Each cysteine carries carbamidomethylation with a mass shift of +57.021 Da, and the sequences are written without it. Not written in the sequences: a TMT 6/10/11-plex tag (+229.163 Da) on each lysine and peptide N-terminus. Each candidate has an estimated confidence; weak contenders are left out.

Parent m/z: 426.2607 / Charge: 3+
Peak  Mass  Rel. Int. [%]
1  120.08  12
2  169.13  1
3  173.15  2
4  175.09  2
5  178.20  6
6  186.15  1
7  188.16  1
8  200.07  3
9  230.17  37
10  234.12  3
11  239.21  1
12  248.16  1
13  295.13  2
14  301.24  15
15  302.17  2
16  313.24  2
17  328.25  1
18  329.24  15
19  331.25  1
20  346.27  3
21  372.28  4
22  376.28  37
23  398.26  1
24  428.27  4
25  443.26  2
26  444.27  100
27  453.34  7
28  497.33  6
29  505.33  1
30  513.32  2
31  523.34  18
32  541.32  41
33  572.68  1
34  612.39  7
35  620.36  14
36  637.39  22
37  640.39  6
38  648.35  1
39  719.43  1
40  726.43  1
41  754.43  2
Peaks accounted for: b2 444.27, b3 541.32, whole tag 230.17, y1 376.28, y3 637.39, y2 523.34, b1 329.24, a1 301.24, y3-NH3 620.36, immonium F 120.08, a4 612.39, b4 640.39, a3 513.32, b5 754.43, y4-NH3 719.43, a5 726.43, y2-H2O 505.33
Rank 1: VDPVNFK
How sure: very high
Modifications: only the fixed ones | Elemental formula: C54[13C]8H99N11[15N]2O15 | Theoretical neutral mass: 1275.7593 Da | Precursor error: +0.8 ppm | Share of listed intensity explained: 85% | Measured neutral mass: 1275.760 Da | Residues the ladder does not order: none

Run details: The sample is from Mus musculus. Experimental condition: run type: fraction series; material: liver; genotype: Hlcs floxed; time: 24 h fasted; tmt mix: eGFP-injected control and iCre-injected Hlcs liver knockout; fraction: 8. The digest was prepared with trypsin. Acquisition details: instrument Orbitrap Fusion Lumos, fragmentation HCD.